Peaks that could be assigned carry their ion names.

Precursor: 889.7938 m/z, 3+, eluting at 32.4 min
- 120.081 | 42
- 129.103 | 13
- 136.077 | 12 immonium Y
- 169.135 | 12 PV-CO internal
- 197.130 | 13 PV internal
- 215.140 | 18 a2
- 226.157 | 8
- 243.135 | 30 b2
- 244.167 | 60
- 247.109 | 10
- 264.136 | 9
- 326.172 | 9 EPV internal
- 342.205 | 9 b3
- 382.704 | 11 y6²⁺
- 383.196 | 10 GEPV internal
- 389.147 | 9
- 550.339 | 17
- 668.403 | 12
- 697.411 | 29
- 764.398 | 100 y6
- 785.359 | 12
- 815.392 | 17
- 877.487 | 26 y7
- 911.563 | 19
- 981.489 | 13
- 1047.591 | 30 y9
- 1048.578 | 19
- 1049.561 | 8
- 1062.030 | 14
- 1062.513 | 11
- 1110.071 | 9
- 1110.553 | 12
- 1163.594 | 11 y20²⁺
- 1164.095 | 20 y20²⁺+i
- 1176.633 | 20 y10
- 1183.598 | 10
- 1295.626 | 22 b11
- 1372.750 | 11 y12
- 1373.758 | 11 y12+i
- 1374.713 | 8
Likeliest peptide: ELVTEYVM(ox)KGEPVEGIIPVTYER
ID confidence: very likely, 90%
Other candidates: nothing close
Modifications: oxidation on M8
Elemental formula: C120H191N27O39S
Monoisotopic mass: 2666.3513 Da
Precursor error: +3.1 ppm
Matched intensity: 51%
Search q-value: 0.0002
From protein: NADP oxidoreductase (C3Y92_00830, A0A4P6HJ93)
Protein positions: 101-123
Observed mass: 2666.360 Da
Order not shown by the fragments: E1-L2, T4-E11, P12-V13, G15-I16, P18-R23

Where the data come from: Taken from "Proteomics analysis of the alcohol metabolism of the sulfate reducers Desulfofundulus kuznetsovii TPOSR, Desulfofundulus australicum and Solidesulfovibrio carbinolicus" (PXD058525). Recorded for this sample: material: cells; genotype: wild type; treatment: electron donor: ethanol; dose: 20 mM; medium: sulfate basal medium with cobalt and vitamin B12; time: mid-exponential phase. The protease used was trypsin. Acquisition details: instrument Orbitrap Exploris 480, fragmentation HCD.